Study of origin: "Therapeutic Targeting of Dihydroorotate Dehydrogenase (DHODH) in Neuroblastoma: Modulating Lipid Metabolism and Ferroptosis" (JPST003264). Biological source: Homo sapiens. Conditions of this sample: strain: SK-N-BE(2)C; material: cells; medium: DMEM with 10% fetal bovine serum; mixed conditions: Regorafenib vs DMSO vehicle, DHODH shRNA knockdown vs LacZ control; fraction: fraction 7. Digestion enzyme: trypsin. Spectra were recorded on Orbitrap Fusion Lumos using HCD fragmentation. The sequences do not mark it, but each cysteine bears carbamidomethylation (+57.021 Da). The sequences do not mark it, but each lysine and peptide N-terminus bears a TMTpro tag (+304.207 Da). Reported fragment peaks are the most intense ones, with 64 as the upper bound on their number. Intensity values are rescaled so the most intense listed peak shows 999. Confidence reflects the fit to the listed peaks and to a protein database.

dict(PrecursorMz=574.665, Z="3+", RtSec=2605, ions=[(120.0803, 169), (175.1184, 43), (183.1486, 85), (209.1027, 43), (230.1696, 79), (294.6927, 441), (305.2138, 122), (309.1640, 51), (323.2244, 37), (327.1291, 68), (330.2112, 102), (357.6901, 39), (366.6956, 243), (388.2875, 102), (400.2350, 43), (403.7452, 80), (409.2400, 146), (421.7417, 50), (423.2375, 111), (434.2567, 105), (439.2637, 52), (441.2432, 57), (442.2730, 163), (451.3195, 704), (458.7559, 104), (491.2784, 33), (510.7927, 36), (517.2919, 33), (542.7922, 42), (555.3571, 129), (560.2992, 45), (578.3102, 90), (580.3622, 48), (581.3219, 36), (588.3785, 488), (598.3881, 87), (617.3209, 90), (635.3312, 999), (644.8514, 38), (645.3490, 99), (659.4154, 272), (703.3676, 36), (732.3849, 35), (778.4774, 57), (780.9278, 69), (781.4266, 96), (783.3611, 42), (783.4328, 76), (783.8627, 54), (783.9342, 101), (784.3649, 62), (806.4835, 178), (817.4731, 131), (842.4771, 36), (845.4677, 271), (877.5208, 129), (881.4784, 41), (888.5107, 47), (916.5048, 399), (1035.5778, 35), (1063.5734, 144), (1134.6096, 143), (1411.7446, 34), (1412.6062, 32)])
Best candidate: EGSGPIAFAHK
Chance of being right: 0.99
Other candidates: none found
Modifications: only the fixed ones
Chemical formula: C66[13C]14H126N16[15N]4O21
Monoisotopic mass: 1720.9757 Da
Source protein: Dual specificity protein phosphatase 12 (DUSP12, Q9UNI6)
Residues: 239-249
Taxon: Homo sapiens
Precursor neutral mass: 1720.973 Da
Fragment assignments:
451.3195 y1
588.3785 y2
294.6927 y2²⁺
659.4154 y3
330.2112 y3²⁺
806.4835 y4
403.7452 y4²⁺
877.5208 y5
439.2637 y5²⁺
434.2567 b1
491.2784 b2
578.3102 b3
635.3312 b4
732.3849 b5
845.4677 b6
916.5048 b7
1063.5734 b8
1134.6096 b9
560.2992 b3-H2O
617.3209 b4-H2O
817.4731 a6
888.5107 a7
1035.5778 a8
209.1027 int. AH
120.0803 imm F
305.2138 intact tag